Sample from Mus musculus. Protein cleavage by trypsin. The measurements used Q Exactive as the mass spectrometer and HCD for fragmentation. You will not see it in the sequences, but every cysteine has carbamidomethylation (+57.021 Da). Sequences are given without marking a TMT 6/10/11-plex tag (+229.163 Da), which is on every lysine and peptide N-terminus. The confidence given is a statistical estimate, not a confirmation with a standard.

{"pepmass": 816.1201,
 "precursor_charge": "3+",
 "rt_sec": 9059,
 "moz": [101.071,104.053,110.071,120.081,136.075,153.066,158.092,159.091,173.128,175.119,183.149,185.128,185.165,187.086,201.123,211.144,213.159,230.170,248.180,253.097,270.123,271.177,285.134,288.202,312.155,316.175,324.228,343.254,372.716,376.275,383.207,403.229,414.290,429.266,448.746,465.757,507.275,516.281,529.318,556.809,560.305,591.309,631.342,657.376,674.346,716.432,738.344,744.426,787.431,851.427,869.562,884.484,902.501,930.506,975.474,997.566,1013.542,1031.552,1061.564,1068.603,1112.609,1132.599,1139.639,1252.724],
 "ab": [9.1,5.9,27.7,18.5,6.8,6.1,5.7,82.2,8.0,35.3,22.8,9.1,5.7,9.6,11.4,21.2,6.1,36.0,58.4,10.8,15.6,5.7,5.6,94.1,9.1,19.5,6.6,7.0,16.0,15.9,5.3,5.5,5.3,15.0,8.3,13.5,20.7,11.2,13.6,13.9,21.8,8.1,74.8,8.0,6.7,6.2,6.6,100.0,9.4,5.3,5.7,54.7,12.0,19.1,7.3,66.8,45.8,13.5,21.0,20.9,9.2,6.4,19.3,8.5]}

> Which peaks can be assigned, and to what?
175.119: y1 +R, 288.202: y2 +L, 403.229: y3 +D, 591.309: y5 +ST, 738.344: y6 +M[Oxidation], 851.427: y7 +L, 1061.564: y9 +PL, 1132.599: y10 +A, 429.266: b2 +AQ, 560.305: b3 +M, 631.342: b4 +A, 744.426: b5 +L, 930.506: b6 +W, 1031.552: b7 +T, 158.092: y1-NH3, 271.177: y2-NH3, 674.346: y6-CH4SO, 787.431: y7-CH4SO, 997.566: y9-CH4SO, 1068.603: y10-CH4SO, 1139.639: y11-CH4SO, 1252.724: y12-CH4SO, 1013.542: b7-H2O, 1112.609: b8-H2O, 716.432: a5, 173.128: int(TV-CO), 183.149: int(PL-CO), 185.128: int(AL), 185.165: int(VL-CO), 201.123: int(TV), 211.144: int(PL), 213.159: int(VL), 324.228: int(PLL), 101.071: immonium Q, 104.053: immonium M, 159.091: immonium W, 230.170: whole tag

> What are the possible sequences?
AQMALWTVLAAPLLM[Oxidation]STDLR
Match confidence: 0.99
Could also be: none